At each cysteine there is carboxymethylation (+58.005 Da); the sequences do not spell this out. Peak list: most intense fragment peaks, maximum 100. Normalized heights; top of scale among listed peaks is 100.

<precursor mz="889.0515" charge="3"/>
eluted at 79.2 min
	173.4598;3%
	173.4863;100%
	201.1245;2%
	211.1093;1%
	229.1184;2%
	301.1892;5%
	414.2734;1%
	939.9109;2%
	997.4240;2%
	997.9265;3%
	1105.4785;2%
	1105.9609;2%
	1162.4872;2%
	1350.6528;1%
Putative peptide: EVINSEDGSDCGGTDVEFAHMLPGK
Est. probability: 90%
PTMs: only the fixed ones | Precursor error: +0.3 ppm | Intensity explained: 15% | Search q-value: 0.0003 | Measured neutral mass: 2664.133 Da
Explained peaks:
301.1892 → y3
414.2734 → y4
939.9109 → y18^2
997.4240 → y19^2
1162.4872 → y22^2
229.1184 → b2
211.1093 → b2-18
201.1245 → a2
997.9265 → y19^2+i

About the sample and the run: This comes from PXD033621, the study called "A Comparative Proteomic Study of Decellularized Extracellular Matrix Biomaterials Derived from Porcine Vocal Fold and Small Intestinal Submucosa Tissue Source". The biological material was derived from Sus scrofa. Experimental condition: material: vocal fold; treatment: native (not decellularized). The proteins underwent trypsin digestion. For these measurements the instrument was Orbitrap Fusion.